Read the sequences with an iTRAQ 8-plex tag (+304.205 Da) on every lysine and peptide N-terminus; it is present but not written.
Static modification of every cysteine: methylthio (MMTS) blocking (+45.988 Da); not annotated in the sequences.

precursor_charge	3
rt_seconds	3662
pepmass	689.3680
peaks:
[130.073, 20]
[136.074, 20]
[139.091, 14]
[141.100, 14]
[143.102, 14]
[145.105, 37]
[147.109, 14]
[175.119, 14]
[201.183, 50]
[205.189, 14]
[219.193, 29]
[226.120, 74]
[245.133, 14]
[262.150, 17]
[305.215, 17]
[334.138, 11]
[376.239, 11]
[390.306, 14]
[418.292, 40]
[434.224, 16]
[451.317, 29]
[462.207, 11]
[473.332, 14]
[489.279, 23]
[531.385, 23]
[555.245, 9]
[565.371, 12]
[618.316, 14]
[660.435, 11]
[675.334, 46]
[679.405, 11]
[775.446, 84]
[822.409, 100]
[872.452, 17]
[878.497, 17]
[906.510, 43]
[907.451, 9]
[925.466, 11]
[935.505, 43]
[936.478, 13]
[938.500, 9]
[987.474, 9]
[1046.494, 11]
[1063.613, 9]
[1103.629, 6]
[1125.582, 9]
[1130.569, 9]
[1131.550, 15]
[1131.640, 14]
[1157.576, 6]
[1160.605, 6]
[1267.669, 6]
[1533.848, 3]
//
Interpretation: LLEDMPQIFGEQVSR (prob. 99%)
PTMs: only the fixed ones
Intensity explained: 42%
Bonds covered: 12 of 14
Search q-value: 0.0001
Source protein: BTB/POZ domain-containing protein KCTD14 (KCTD14, Q9BQ13)
Residues: 121-135
Organism: Homo sapiens
Observed mass: 2065.082 Da
Order not shown by the fragments: P6-Q7, Q12-V13
Matched peaks: y1 175.119, y2 262.150, y4 489.279, y5 618.316, y6 675.334, y7 822.409, y8 935.505, y10 1160.605, b1 418.292, b2 531.385, b3 660.435, b4 775.446, a1 390.306, internal FGE 334.138, whole tag 305.215

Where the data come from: organism=Homo sapiens. The study examines how the proteome of the human lung adenocarcinoma cell line Calu-3 changes on SARS-CoV-2 infection. Infection was done with and without calpeptin, a cysteine protease inhibitor that acts on the viral protease Mpro and on host cathepsin L and calpain. Each sample was fractionated, apparently by cation exchange, and the fractions were analysed by LC-MS/MS. Cell lysate proteins digested and fractionated (apparently cation exchange, CEX fractions); 85 min LC gradient on a TripleTOF 5600. Recorded for this sample: strain: Calu-3; material: cells. Proteolysis was carried out with trypsin. Spectra were acquired on TripleTOF 5600.